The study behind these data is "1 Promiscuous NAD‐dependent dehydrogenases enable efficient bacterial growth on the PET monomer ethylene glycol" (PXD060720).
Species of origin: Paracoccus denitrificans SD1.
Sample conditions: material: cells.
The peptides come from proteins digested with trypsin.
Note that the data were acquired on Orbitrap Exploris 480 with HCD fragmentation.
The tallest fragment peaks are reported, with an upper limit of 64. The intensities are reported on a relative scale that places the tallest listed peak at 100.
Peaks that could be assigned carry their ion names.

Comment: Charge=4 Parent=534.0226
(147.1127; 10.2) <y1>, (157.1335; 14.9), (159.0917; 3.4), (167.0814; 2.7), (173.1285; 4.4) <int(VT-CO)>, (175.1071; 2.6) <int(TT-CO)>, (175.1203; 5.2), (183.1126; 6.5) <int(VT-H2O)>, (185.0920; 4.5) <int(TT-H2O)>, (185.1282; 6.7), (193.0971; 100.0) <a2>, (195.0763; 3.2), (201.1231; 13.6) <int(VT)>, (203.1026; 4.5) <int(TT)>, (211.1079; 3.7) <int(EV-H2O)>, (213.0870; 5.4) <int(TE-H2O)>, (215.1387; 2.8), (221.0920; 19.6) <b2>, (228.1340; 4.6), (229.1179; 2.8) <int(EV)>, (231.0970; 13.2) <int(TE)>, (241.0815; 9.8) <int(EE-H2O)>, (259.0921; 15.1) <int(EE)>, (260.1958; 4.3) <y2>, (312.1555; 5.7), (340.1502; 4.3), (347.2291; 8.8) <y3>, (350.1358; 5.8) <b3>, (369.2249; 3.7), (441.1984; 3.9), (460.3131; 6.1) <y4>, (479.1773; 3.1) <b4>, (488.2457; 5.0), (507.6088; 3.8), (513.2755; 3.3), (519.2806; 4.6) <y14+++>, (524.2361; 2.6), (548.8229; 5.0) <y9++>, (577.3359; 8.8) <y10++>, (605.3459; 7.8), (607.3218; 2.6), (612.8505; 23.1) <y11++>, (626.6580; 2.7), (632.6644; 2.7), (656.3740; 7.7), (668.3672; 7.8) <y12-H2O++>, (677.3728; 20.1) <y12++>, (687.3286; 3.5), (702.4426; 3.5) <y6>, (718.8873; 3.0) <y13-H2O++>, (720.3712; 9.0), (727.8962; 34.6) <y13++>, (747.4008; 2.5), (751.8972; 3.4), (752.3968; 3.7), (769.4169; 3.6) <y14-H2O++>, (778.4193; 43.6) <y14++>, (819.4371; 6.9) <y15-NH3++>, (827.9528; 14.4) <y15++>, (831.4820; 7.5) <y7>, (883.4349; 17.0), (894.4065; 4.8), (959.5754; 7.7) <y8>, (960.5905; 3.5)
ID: GYEEVTTEAGHKELEISLK (0.99)
Elemental formula: C93H149N23O34; Monoisotopic mass: 2132.0637 Da; Error: -1.1 ppm; Intensity explained: 75%; Cleavages seen: 16 of 18; Protein match: Small ribosomal subunit protein uS8 (rpsH, A1B041); Protein's organism: Paracoccus denitrificans; Measured neutral mass: 2132.061 Da; Residues the ladder does not order: G1-Y2, L14-E15